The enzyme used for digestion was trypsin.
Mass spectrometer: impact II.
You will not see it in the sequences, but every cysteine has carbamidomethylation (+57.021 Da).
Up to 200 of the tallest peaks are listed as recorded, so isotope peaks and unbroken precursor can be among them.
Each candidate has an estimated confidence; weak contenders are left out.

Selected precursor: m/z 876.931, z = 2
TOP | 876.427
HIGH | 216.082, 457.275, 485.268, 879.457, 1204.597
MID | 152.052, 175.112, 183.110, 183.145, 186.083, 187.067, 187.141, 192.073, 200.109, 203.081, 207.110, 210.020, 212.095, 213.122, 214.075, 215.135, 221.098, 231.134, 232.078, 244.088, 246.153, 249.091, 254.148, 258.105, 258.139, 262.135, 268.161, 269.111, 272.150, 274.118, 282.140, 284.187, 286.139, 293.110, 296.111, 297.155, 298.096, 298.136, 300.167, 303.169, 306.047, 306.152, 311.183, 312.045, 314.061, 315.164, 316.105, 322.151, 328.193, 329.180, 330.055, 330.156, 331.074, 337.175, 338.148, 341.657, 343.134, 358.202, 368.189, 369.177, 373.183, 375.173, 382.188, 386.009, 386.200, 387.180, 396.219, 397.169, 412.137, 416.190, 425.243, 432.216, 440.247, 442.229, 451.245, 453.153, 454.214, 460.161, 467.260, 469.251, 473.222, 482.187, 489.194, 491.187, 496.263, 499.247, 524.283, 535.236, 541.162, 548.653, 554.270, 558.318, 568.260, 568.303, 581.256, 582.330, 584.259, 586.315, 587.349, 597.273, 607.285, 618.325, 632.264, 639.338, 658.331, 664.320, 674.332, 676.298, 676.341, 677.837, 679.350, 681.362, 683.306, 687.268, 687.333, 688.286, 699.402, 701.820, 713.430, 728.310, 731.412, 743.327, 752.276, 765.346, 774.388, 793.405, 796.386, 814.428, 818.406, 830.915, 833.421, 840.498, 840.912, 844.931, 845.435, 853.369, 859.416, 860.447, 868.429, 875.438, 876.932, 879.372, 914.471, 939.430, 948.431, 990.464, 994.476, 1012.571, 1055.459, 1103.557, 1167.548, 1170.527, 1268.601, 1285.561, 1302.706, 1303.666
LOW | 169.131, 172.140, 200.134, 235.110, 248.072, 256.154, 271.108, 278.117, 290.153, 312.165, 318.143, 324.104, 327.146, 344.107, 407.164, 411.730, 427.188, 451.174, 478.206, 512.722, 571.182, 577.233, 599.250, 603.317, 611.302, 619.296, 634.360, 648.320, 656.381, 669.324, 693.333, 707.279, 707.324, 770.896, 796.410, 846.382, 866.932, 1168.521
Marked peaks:
mz,ion
303.17,y3+
432.22,y4+
939.43,y9+
1167.55,y11+
1268.60,y12+
200.13,b2+
315.16,b3+
386.20,b4+
485.27,b5+
586.32,b6+
699.40,b7+
814.43,b8+
818.41,y8-CH4SO+
183.11,b2-NH3+
297.16,b3-H2O+
298.14,b3-NH3+
368.19,b4-H2O+
369.18,b4-NH3+
467.26,b5-H2O+
568.30,b6-H2O+
796.41,b8-H2O+
172.14,a2+
457.28,a5+
558.32,a6+
844.93,precursor-CH4SO++
868.43,precursor-NH3++
876.93,precursor++
845.44,precursor-CH4SO++ isotope
Plausible peptides: {"KADAVTLDGGM[+15.9949]VFEAGR": "90%"}
Mods: oxidation on M11
Formula: C74H121N21O26S
Monoisotopic mass: 1751.8512 Da
Intensity explained: 19%
Backbone bonds with an ion: 9 of 16
Measured neutral mass: 1751.847 Da